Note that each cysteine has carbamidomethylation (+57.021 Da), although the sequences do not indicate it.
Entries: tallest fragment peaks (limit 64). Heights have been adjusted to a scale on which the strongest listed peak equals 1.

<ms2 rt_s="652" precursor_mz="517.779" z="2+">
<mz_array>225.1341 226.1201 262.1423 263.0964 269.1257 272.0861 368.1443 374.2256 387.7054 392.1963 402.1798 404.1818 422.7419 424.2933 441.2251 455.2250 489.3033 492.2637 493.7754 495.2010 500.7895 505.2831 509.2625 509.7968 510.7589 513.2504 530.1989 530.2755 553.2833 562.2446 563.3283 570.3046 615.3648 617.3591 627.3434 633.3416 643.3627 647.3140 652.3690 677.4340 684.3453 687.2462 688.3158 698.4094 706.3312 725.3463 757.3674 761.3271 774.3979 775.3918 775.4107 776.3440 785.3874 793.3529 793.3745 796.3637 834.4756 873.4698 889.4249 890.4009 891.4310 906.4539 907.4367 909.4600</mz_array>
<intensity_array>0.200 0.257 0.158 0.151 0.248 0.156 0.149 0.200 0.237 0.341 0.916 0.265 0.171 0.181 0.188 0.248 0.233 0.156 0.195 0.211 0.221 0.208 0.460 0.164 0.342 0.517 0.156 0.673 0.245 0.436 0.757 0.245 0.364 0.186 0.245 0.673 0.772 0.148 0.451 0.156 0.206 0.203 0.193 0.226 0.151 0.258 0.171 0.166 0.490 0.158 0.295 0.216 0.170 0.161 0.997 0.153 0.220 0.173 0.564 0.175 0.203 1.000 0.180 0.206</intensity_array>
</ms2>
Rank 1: KLCQLMNK
How sure: 99%
Not ruled out: -
Modified residues: only the fixed ones
Molecular formula: C43H79N13O12S2
Explained intensity: 46%
Backbone bonds with an ion: 6 of 7
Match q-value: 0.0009
Order taken from the database: N7-K8
Identified fragments: a3 374.2256 | b6++ 387.7054 | y3 392.1963 | internal LCQ 402.1798 | y4 505.2831 | parent-NH3++ 509.2625 | b4-NH3 513.2504 | b4 530.2755 | a5 615.3648 | y5 633.3416 | b5 643.3627 | b6-NH3 757.3674 | b6 774.3979 | y6-NH3 776.3440 | y6 793.3745 | y7-NH3 889.4249 | y7 906.4539

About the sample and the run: The sample comes from Adineta vaga. Conditions of this sample: material: whole animal soluble protein extract. enzyme=trypsin. Spectra were acquired on timsTOF Pro.